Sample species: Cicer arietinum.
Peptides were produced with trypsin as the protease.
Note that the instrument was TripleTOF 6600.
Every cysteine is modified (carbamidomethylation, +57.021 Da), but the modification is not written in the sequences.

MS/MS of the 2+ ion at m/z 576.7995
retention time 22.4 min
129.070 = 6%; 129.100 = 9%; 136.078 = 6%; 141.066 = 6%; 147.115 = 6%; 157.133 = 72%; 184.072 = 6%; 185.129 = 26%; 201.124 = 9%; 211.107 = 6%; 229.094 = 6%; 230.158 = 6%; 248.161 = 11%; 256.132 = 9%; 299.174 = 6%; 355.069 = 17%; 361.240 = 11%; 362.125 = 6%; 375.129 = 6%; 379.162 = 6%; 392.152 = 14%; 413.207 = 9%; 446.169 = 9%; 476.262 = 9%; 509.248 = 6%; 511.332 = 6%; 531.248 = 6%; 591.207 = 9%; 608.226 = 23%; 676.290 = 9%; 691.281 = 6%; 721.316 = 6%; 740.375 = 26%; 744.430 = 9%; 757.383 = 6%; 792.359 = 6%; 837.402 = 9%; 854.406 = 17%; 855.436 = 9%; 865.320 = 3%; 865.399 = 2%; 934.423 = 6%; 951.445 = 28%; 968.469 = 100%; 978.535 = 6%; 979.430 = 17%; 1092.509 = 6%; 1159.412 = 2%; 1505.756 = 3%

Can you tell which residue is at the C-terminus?
That is lysine (K).

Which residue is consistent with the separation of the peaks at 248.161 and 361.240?
A residue mass of 113.084, that of leucine or isoleucine (L/I), matches the observed gap of 113.079.

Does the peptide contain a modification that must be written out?
None.

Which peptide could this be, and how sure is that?
AINNYTDITK
Confidence: 99%

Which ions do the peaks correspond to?
136.08: Imm-Y, 147.12: y1, 157.13: a2, 185.13: b2, 229.09: int NN, 248.16: y2, 299.17: b3, 361.24: y3, 379.16: int NYT, 413.21: b4, 476.26: y4, 740.38: y6, 792.36: b7, 837.40: y7-NH3, 951.45: y8-NH3, 968.47: y8

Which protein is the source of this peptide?
Brefeldin A-inhibited guanine nucleotide-exchange protein 5 (LOC101501224, A0A1S2YPU7), residues 32 to 41.

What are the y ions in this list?
y1, y2, y3, y4, y6 and y8.